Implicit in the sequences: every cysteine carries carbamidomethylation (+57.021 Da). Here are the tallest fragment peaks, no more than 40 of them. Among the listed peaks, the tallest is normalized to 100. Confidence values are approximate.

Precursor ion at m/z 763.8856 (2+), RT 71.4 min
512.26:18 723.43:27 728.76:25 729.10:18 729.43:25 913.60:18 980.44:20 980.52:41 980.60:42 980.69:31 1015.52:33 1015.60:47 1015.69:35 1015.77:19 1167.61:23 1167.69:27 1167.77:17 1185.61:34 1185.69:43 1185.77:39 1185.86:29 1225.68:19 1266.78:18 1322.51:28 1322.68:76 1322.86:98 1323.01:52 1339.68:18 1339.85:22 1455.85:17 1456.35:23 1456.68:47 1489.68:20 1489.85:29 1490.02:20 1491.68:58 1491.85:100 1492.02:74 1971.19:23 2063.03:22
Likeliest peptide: GFHGISYEYIVNK, probability 0.70
Fragment matches: 512.26 (b5); 1015.60 (y8); 1167.69 (b10); 1185.69 (y10); 1266.78 (b11); 1322.86 (y11)

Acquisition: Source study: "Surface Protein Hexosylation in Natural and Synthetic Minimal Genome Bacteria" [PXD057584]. The study's record names Mycoplasmoides genitalium G37 and Mycoplasma mycoides subsp. capri str. GM12. Recorded for this sample: strain: JCVI-Syn3A; material: membrane-enriched cell fraction; genotype: synthetic minimal genome; medium: SP4 medium with 3 mg/mL maltose; time: stationary phase; extract: trypsin/Lys-C digest, C18 cleanup. Proteins were subjected to digestion with trypsin. Instrument: LTQ Orbitrap Velos Pro. Fragments were measured at unit resolution, so match them within 0.5 m/z.